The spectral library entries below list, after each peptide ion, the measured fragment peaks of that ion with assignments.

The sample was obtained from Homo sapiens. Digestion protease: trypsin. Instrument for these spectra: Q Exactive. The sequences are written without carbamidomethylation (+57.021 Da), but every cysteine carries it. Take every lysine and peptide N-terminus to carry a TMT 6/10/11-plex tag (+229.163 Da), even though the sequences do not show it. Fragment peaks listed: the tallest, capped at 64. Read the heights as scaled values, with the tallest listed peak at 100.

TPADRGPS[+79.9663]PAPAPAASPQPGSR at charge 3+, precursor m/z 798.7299
- 497.269 | 100 "b8-98(2+)"
- 230.170 | 86 "whole tag"
- 1135.582 | 75 "y12"
- 331.217 | 60 "b1"
- 1303.672 | 59 "y14"
- 967.493 | 56 "y10"
- 399.198 | 52 "y4-17"
- 641.334 | 37 "y6"
- 303.222 | 34 "a1"
- 614.333 | 33 "b4"
- 416.225 | 31 "y4"
- 175.119 | 30 "y1"
- 810.430 | 27 "b6-17"
- 567.315 | 26
- 169.097 | 26 "internal PA"
- 385.720 | 25 "b5(2+)"
- 1070.036 | 23
- 766.070 | 22 "prec-98(3+)"
- 141.102 | 20 "internal PA-28"
- 226.118 | 20 "internal PQ"
- 115.086 | 19
- 728.364 | 18 "y7"
- 983.499 | 17 "y21-98(2+)"
- 176.159 | 17
- 870.437 | 16 "y9"
- 841.937 | 16 "y18-98(2+)"
- 188.159 | 16
- 356.192 | 16
- 588.308 | 16
- 836.403 | 15
- 240.134 | 15 "internal APA"
- 663.319 | 14
- 400.231 | 14
- 581.309 | 14 "b10-98(2+)"
- 112.087 | 14 "Imm-R-17"
- 158.092 | 14 "y1-17"
- 462.758 | 14 "b7(2+)"
- 248.180 | 13
- 665.356 | 13 "b12-98(2+)"
- 506.273 | 13
- 414.230 | 13 "b6(2+)"
- 772.072 | 13
- 976.499 | 12
- 175.156 | 12
- 327.166 | 12 "internal PAAS"
- 167.081 | 12
- 259.140 | 12
- 624.306 | 11 "y6-17"
- 753.409 | 11 "b5-17"
- 287.191 | 11
- 544.283 | 10 "y5"
- 631.360 | 10
- 1038.532 | 10 "y11"
- 749.408 | 10 "b14-98(2+)"
- 1061.031 | 10
- 590.320 | 10
- 1069.538 | 10
- 309.155 | 10
- 499.307 | 9 "b3"
- 371.723 | 9
- 523.284 | 9
- 1050.479 | 9
- 516.334 | 9
- 1206.618 | 9 "y13"
ID confidence: confident